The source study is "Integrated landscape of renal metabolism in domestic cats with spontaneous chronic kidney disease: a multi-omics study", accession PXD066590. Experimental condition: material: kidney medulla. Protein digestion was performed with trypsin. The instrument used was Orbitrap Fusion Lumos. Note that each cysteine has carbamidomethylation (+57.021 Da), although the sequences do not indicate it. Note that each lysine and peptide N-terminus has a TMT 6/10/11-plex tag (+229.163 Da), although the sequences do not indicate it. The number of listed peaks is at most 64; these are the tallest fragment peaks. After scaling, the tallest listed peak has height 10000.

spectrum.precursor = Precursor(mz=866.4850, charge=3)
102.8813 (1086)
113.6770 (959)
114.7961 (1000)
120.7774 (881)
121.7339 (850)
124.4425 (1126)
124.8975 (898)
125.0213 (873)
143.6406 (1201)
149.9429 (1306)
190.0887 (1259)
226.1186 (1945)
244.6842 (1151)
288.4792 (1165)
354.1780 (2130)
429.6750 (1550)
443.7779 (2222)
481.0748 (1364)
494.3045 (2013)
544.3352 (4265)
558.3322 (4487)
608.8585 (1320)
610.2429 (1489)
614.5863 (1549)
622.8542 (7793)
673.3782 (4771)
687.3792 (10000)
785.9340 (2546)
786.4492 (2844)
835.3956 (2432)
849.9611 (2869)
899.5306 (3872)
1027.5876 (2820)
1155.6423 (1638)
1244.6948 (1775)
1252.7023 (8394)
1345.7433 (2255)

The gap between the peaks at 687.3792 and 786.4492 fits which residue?
Observed difference: 99.0700. Matching residue: valine (V). Residue mass: 99.0684.

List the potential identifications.
KANNTQETPQQLVPSVASAR
Confidence in the match: firm, 99%

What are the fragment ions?
226.1186 -> int. PQ | 354.1780 -> int. PQQ | 443.7779 -> b4++ | 494.3045 -> b5++ | 558.3322 -> b6++ | 622.8542 -> b7++ | 673.3782 -> b8++ | 687.3792 -> y7 | 785.9340 -> b10++ | 786.4492 -> y8 | 849.9611 -> b11++ | 899.5306 -> y9 | 1027.5876 -> y10 | 1155.6423 -> y11 | 1244.6948 -> b7 | 1252.7023 -> y12 | 1345.7433 -> b8

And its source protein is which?
PDZ and LIM domain 5 (PDLIM5, A0ABI7XXG6), residues 311 to 330.

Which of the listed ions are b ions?
b4, b5, b6, b7, b8, b10 and b11.

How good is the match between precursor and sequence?
Computed m/z 866.4852, giving -0.3 ppm error.